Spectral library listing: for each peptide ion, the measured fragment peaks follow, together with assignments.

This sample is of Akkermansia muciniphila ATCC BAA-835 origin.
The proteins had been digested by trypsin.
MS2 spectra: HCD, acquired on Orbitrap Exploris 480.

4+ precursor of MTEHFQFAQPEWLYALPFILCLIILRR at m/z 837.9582
    101.072 0.11 [Q immonium]
    104.053 0.07 [M immonium]
    110.072 0.06 [H immonium]
    120.081 0.17 [F immonium]
    129.102 0.10
    130.065 0.06
    136.076 0.08 [Y immonium]
    159.091 0.29 [W immonium]
    175.119 0.11 [y1+]
    199.108 0.13 [int PE-CO]
    227.103 0.28 [int PE]
    272.173 0.13
    413.184 0.20 [int PEW]
    526.268 0.07 [int PEWL]
    646.263 0.06 [b5+]
    678.932 0.31 [y11++]
    735.481 0.16 [y12++]
    735.977 0.18 [y12++ isotope]
    744.108 0.12
    752.905 0.08
    766.842 0.05 [b12++]
    770.993 0.41 [y13++]
    774.323 0.15 [b6+]
    775.336 0.07
    852.526 1.00 [y14++]
    858.784 0.11
    909.069 0.47 [y15++]
    921.395 0.11 [b7+]
    922.409 0.08
    934.494 0.05
    992.433 0.20 [b8+]
    1002.104 0.39 [y16++]
    1010.482 0.07
    1066.621 0.08 [y17++]
    1067.135 0.14
    1092.530 0.06
    1115.159 0.49 [y18++]
    1120.488 0.35 [b9+]
    1339.842 0.05 [y11-NH3+]
    1346.593 0.09 [b11+]
P(correct): 0.90

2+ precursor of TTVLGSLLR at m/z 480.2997
    120.081 0.04
    129.102 0.28
    130.086 0.16
    143.118 0.02
    157.097 0.09
    159.077 0.02
    173.129 0.06 [int TV-CO]
    175.108 0.19 [a2+]
    175.123 0.05
    185.092 0.28 [b2-H2O+]
    185.165 0.09 [int VL-CO]
    201.124 0.04 [int TV]
    203.103 0.24 [b2+]
    212.140 0.04
    213.161 0.03 [int VL]
    240.134 0.05
    271.176 0.02 [y2-NH3+]
    284.160 0.35 [b3-H2O+]
    296.155 0.03
    302.171 0.07 [b3+]
    401.286 0.02 [y3+]
    410.210 0.04
    449.278 0.04
    488.319 0.09 [y4+]
    495.263 0.09
    545.341 0.91 [y5+]
    550.779 0.02
    559.784 0.05
    591.307 0.02
    603.345 0.03
    609.316 0.05
    658.425 1.00 [y6+]
    666.835 0.05
    667.333 0.05
    716.438 0.03
    723.371 0.08
    757.493 0.70 [y7+]
    787.421 0.02
    838.452 0.03
    858.542 0.04 [y8+]
P(correct): 0.99

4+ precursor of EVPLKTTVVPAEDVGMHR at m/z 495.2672
    102.055 0.08 [a1+]
    129.102 0.18
    141.102 0.21 [int PA-CO]
    169.097 0.21 [int PA]
    175.119 0.14 [y1+]
    183.113 0.26
    183.148 0.09
    201.123 0.75 [a2+]
    211.107 0.07 [b2-H2O+]
    229.119 0.10 [b2+]
    298.140 0.10 [int PAE]
    300.157 0.08 [y5++]
    306.707 0.12
    312.176 0.08 [y2+]
    337.828 0.19 [y9+++]
    339.238 0.08 [int PLK]
    356.242 0.16
    413.167 0.27 [int PAED]
    422.192 0.06 [y7++]
    443.218 0.07 [y3+]
    457.709 0.11 [y8++]
    497.230 0.06 [y9-H2O++]
    500.240 0.45 [y4+]
    506.238 1.00 [y9++]
    529.336 0.06
    555.770 0.06 [y10++]
    567.790 0.10
    599.309 0.26 [y5+]
    622.396 0.13
    640.403 0.38 [int PLKTTV]
    661.331 0.08
    714.335 0.27 [y6+]
    715.327 0.08
    733.426 0.06
    739.472 0.24
    751.436 0.06 [b7-H2O+]
    843.377 0.37 [y7+]
    850.502 0.07 [b8-H2O+]
    914.415 0.37 [y8+]
    1011.468 0.34 [y9+]
P(correct): 0.99